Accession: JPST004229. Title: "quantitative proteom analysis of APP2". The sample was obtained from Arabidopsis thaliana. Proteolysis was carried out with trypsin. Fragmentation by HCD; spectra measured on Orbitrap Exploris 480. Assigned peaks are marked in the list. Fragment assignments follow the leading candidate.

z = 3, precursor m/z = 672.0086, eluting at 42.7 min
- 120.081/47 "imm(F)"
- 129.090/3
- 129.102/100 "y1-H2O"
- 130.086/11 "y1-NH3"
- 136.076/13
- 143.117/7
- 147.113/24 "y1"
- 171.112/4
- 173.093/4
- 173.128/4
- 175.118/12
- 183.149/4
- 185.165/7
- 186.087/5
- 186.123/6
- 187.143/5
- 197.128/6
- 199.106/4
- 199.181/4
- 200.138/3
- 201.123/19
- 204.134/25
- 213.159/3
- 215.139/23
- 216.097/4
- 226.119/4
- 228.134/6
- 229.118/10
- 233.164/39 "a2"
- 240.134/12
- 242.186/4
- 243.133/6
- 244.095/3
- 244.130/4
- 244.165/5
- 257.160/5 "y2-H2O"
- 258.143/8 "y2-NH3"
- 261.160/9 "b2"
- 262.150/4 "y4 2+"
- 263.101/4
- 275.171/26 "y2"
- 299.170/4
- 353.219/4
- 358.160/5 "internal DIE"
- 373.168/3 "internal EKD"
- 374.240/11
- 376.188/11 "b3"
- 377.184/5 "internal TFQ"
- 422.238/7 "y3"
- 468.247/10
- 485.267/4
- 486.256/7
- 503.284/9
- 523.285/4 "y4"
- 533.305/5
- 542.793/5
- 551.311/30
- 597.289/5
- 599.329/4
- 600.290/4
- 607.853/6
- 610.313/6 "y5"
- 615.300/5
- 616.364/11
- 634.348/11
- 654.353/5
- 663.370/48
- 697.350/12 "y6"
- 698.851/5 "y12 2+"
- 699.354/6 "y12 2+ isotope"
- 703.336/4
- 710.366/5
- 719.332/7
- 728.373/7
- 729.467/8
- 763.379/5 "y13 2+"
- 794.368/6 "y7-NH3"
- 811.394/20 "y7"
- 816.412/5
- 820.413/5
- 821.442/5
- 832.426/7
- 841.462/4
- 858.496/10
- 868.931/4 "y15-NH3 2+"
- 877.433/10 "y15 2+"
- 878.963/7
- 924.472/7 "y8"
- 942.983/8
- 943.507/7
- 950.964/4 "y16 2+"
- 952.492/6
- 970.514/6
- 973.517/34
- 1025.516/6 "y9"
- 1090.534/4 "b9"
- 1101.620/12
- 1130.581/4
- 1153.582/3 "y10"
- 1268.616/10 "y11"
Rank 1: IFDIEKDQTLNSSTFQK
How sure: 0.99
Alternatives: none
Modifications: none
Monoisotopic mass: 2013.0055 Da
Precursor mass error: -0.8 ppm
Bonds covered: 16 of 16
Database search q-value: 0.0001
Likely also present: ELKDEILEVAGK, 2+, precursor 672.38. Ions: 204.134 y2, 243.133 b2, 374.240 y4, 486.256 b4, 503.284 y5, 615.300 b5, 616.364 y6, 841.462 b7, 858.496 y8, 973.517 y9, 1101.620 y10